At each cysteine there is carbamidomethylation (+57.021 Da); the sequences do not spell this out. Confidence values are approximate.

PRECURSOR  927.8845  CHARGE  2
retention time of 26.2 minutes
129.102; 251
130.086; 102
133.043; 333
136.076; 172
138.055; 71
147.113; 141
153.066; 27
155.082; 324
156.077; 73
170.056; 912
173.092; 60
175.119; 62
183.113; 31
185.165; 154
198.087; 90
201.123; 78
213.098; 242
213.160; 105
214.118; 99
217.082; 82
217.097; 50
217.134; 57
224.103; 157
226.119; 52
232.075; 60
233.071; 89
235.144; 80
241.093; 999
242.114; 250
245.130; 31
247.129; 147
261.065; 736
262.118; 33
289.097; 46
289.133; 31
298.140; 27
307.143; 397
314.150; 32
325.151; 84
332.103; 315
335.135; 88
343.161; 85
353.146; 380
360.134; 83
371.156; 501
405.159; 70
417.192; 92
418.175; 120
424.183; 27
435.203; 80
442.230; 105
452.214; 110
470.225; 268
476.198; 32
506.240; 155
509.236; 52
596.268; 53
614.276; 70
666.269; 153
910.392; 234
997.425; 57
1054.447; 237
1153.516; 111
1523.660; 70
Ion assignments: 147.11 [y1] | 307.14 [y2] | 435.20 [y3] | 506.24 [y4] | 666.27 [y5] | 910.39 [y7] | 997.43 [y8] | 1054.45 [y9] | 1153.52 [y10] | 1523.66 [y14] | 261.07 [b2] | 332.10 [b3] | 129.10 [y1-18] | 130.09 [y1-17] | 289.13 [y2-18] | 417.19 [y3-18] | 418.18 [y3-17] | 233.07 [a2] | 224.10 [internal PGS-18] | 226.12 [internal APG] | 242.11 [internal PGS] | 360.13 [internal CAQ] | 371.16 [internal PGSE] | 405.16 [internal PFC] | 470.23 [internal PGSEV] | 476.20 [internal PFCA] | 133.04 [imm C(cam)]
What it could be: {"(carb)-GCAPGSEVGSPFCAQCK": "probable"}
Modifications: carbamylation on the N-terminus; Precursor error: +2.7 ppm; Matched intensity: 50%; Bond coverage: 11 of 16; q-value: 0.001; Measured neutral mass: 1853.754 Da; Residues the ladder does not order: G1-C2, P4-E7, P11-F12

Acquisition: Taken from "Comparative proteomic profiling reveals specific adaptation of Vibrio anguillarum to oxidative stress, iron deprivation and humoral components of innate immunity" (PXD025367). Experimental condition: organism: Vibrio anguillarum. Proteolysis: trypsin. Instrument: Q Exactive (fragmentation by HCD).